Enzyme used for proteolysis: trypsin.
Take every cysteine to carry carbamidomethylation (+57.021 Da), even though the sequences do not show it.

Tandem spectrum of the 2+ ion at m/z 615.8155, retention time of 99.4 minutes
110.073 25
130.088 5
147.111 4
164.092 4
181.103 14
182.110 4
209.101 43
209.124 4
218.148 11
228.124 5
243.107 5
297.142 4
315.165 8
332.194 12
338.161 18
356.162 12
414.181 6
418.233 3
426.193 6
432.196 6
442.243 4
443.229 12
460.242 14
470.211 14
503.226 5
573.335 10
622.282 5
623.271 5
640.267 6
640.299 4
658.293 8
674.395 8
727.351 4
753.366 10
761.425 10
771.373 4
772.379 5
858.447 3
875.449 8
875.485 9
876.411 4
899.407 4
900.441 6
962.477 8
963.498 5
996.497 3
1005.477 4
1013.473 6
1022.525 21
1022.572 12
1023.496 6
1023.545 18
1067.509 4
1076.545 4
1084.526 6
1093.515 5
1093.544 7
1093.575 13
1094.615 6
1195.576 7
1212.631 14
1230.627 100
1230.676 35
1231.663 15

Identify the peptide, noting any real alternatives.
- HAFNSTIQNAK	99%

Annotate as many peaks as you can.
110.07 Imm-H | 130.09 y1-NH3 | 147.11 y1 | 181.10 a2 | 182.11 a2 isotope | 209.10 b2 | 218.15 y2 | 243.11 internal QN | 315.17 y3-NH3 | 332.19 y3 | 338.16 b3-H2O | 356.16 b3 | 442.24 y4-H2O | 443.23 y4-NH3 | 460.24 y4 | 470.21 b4 | 573.34 y5 | 640.30 b6-H2O | 658.29 b6 | 674.40 y6 | 753.37 b7-H2O | 761.43 y7 | 771.37 b7 | 858.45 y8-NH3 | 875.45 y8 | 899.41 b8 | 1005.48 y9-NH3 | 1013.47 b9 | 1022.53 y9 | 1023.55 y9 isotope | 1067.51 b10-NH3 | 1076.55 y10-NH3 | 1084.53 b10 | 1093.58 y10 | 1230.63 prec

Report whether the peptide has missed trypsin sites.
No missed sites.

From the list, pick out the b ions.
b2, b3, b4, b6, b7, b8, b9 and b10.